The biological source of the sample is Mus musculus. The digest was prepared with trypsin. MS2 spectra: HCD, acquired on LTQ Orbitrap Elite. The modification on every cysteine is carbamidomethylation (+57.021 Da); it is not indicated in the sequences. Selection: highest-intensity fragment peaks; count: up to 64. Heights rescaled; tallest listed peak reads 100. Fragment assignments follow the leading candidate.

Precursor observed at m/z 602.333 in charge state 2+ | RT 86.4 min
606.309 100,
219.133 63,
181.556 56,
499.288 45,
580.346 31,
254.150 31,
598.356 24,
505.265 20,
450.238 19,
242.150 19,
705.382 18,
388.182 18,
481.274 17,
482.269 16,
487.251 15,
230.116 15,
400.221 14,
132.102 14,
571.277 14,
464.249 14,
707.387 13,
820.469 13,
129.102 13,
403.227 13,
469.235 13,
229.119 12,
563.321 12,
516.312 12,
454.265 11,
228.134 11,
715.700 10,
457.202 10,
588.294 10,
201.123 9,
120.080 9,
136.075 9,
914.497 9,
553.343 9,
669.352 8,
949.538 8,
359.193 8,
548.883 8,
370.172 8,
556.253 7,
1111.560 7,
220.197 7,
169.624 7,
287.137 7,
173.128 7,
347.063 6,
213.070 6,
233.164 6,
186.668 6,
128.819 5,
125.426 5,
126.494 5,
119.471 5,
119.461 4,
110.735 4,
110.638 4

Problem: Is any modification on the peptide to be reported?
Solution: No.

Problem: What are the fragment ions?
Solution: y_1 (132.10) | y_2 (219.13) | y_5 (505.27) | y_6 (606.31) | y_7 (705.38) | b_4 (400.22) | b_5 (499.29) | b_6 (598.36) | y_2-H2O (201.12) | y_4-H2O (359.19) | y_5-H2O (487.25) | y_6-H2O (588.29) | y_9-H2O (914.50) | b_3-H2O (254.15) | b_5-H2O (481.27) | b_6-H2O (580.35) | internal QV (228.13) | internal TQ (230.12) | internal IQ (242.15) | internal TQG (287.14) | internal TQGT (388.18)

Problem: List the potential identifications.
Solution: GTIQVVTQGTSL
Probability correct: 0.99
Alternatives: none close

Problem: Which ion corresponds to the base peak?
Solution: For m/z 606.309, the assignment is y_6: the last 6 residues (TQGTSL), charge 1+.